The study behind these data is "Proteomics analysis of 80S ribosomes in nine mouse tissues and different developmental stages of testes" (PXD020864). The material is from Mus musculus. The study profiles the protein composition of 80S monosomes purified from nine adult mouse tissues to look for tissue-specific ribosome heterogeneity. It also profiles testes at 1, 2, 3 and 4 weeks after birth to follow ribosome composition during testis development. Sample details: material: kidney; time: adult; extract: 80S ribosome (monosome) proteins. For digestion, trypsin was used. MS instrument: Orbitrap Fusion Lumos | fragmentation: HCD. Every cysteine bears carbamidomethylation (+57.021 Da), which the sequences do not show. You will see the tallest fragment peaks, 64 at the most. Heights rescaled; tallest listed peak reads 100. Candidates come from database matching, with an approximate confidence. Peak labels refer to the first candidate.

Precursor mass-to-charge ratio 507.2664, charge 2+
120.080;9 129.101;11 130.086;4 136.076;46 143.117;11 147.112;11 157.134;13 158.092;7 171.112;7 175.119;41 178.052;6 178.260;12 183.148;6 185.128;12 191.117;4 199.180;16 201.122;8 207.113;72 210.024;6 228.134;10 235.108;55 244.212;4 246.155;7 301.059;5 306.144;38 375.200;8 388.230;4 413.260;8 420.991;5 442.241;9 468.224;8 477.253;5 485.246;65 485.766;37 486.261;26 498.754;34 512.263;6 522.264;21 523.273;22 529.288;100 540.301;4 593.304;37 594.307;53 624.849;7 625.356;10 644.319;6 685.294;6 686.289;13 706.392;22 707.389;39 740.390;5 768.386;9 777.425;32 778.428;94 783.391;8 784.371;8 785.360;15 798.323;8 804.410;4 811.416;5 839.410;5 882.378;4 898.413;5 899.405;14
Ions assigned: 175.119: y1, 246.155: y2, 529.288: y4, 644.319: y5, 485.246: b4, 768.386: b6, 839.410: b7, 158.092: y1-NH3, 512.263: y4-NH3, 783.391: y6-NH3, 468.224: b4-NH3, 811.416: a7, 498.754: prec-NH3++
Best hit: [+43.0058]-GLRDPWAR
Match probability: 70%
Could also be: another sequence or form (confidence 30%)
Neutral mass: 1012.518 Da